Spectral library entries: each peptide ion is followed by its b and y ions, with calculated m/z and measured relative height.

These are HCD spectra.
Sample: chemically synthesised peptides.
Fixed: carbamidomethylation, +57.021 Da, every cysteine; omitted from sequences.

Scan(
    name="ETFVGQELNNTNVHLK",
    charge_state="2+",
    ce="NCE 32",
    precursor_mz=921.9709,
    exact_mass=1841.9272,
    mass_to_charge=[1465.78, 1366.71, 1309.69, 1181.63, 1052.58, 939.50, 904.44, 825.46, 791.36, 733.39, 711.41, 683.86, 662.31, 610.37, 534.26, 496.32, 477.23, 397.26, 378.17, 260.20, 231.10, 147.11],
    abundance=[13, 100, 11, 47, 54, 46, 11, 29, 5, 7, 22, 11, 7, 16, 5, 11, 12, 60, 58, 19, 30, 12],
    ann=["y_13", "y_12", "y_11", "y_10", "y_9", "y_8", "b_8", "y_7", "b_7", "y_13²⁺", "y_6", "y_12²⁺", "b_6", "y_5", "b_5", "y_4", "b_4", "y_3", "b_3", "y_2", "b_2", "y_1"]
)

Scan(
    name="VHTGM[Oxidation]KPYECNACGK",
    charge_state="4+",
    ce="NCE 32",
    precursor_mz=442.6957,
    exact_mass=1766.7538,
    mass_to_charge=[702.81, 670.33, 613.77, 610.27, 549.24, 542.24, 530.25, 465.73, 435.20, 395.20, 364.16, 338.18, 335.67, 237.13, 218.10, 204.13, 147.11],
    abundance=[4, 7, 3, 11, 15, 17, 31, 24, 51, 8, 93, 11, 3, 100, 5, 74, 26],
    ann=["b_12²⁺", "b_6", "y_10²⁺", "b_10²⁺", "y_5", "b_5", "b_9²⁺", "b_8²⁺", "y_4", "b_4", "y_3", "b_3", "b_6²⁺", "b_2", "y_4²⁺", "y_2", "y_1"]
)

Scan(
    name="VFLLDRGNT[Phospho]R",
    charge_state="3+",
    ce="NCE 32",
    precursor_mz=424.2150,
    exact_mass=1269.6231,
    mass_to_charge=[801.46, 586.28, 512.75, 456.21, 247.14, 175.12],
    abundance=[14, 30, 39, 28, 100, 79],
    ann=["b_7", "y_9²⁺", "y_8²⁺", "y_7²⁺", "b_2", "y_1"]
)

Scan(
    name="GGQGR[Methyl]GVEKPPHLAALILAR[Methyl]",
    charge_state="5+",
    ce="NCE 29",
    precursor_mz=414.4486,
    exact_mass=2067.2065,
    mass_to_charge=[883.47, 791.94, 755.38, 735.40, 699.88, 664.37, 626.34, 607.82, 490.60, 486.34, 466.92, 443.25, 405.55, 378.19, 373.26, 260.17, 189.13, 187.13, 115.05],
    abundance=[2, 21, 6, 53, 8, 6, 3, 59, 28, 12, 50, 24, 26, 1, 100, 51, 24, 8, 5],
    ann=["b_9", "b_16²⁺", "b_8", "b_15²⁺", "b_14²⁺", "b_13²⁺", "b_7", "b_12²⁺", "b_15³⁺", "y_4", "b_14³⁺", "b_13³⁺", "b_12³⁺", "b_8²⁺", "y_3", "y_2", "y_1", "y_3²⁺", "b_2"]
)

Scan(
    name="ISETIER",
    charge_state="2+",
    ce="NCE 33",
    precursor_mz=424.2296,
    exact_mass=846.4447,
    mass_to_charge=[734.37, 647.34, 518.29, 417.25, 304.16, 201.12, 175.12],
    abundance=[100, 36, 26, 6, 5, 7, 19],
    ann=["y_6", "y_5", "y_4", "y_3", "y_2", "b_2", "y_1"]
)

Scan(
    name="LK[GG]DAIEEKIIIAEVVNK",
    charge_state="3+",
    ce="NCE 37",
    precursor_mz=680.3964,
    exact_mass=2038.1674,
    mass_to_charge=[1154.64, 1041.56, 998.62, 913.46, 885.54, 784.42, 772.46, 726.43, 659.37, 655.38, 634.37, 588.34, 577.82, 542.29, 521.28, 471.26, 459.29, 360.22, 356.23, 261.16, 147.11],
    abundance=[14, 20, 21, 40, 54, 30, 56, 8, 52, 32, 9, 23, 21, 27, 7, 21, 22, 45, 19, 100, 40],
    ann=["b_9", "b_8", "y_9", "b_7", "y_8", "b_6", "y_7", "b_12²⁺", "y_6", "b_5", "b_10²⁺", "y_5", "b_9²⁺", "b_4", "b_8²⁺", "b_3", "y_4", "y_3", "b_2", "y_2", "y_1"]
)

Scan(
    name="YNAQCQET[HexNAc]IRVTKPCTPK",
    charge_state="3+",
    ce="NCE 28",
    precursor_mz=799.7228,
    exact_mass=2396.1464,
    mass_to_charge=[1117.55, 1060.53, 1025.01, 960.98, 880.96, 816.93, 602.30, 600.35, 477.21, 349.15, 278.11, 244.17],
    abundance=[8, 70, 50, 70, 32, 10, 82, 6, 11, 39, 100, 20],
    ann=["y_17²⁺", "y_16²⁺", "y_15²⁺", "y_14²⁺", "y_13²⁺", "y_12²⁺", "y_5", "y_10²⁺", "b_4", "b_3", "b_2", "y_2"]
)

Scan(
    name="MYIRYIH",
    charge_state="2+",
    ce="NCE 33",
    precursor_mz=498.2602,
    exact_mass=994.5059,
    mass_to_charge=[864.47, 840.44, 727.36, 701.41, 588.33, 564.30, 432.74, 295.11, 269.16, 156.08],
    abundance=[56, 36, 29, 45, 13, 26, 13, 10, 7, 100],
    ann=["y_6", "b_6", "b_5", "y_5", "y_4", "b_4", "y_6²⁺", "b_2", "y_2", "y_1"]
)

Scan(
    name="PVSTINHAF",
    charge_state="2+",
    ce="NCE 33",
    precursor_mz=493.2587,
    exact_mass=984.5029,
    mass_to_charge=[888.46, 789.39, 612.34, 488.23, 385.21, 375.20, 374.18, 284.16, 237.12, 197.13, 166.09],
    abundance=[33, 81, 17, 22, 10, 32, 30, 12, 15, 58, 100],
    ann=["y_8", "y_7", "b_6", "y_4", "b_4", "b_7²⁺", "y_3", "b_3", "y_2", "b_2", "y_1"]
)

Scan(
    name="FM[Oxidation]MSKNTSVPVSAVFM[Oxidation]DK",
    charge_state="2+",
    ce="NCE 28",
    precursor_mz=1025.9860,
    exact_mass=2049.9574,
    mass_to_charge=[1410.69, 1296.65, 1195.60, 1108.57, 1042.47, 1009.50, 878.93, 813.38, 755.32, 726.35, 655.31, 641.28, 556.24, 513.18, 409.18, 295.11, 262.14, 147.11],
    abundance=[8, 8, 6, 14, 45, 100, 5, 24, 5, 5, 7, 8, 19, 4, 8, 23, 6, 5],
    ann=["y_13", "y_12", "y_11", "y_10", "b_9", "y_9", "y_16²⁺", "y_7", "b_6", "y_6", "y_5", "b_5", "y_4", "b_4", "y_3", "b_2", "y_2", "y_1"]
)

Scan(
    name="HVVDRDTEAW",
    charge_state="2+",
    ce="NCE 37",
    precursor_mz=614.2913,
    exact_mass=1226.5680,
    mass_to_charge=[1090.52, 1023.49, 991.45, 952.45, 892.38, 823.41, 777.35, 722.36, 512.25, 476.73, 451.23, 412.21, 361.68, 336.20, 276.13, 237.13, 205.10],
    abundance=[57, 9, 100, 21, 11, 2, 17, 3, 6, 14, 2, 3, 4, 2, 8, 46, 18],
    ann=["y_9", "b_9", "y_8", "b_8", "y_7", "b_7", "y_6", "b_6", "b_9²⁺", "b_8²⁺", "b_4", "b_7²⁺", "b_6²⁺", "b_3", "y_2", "b_2", "y_1"]
)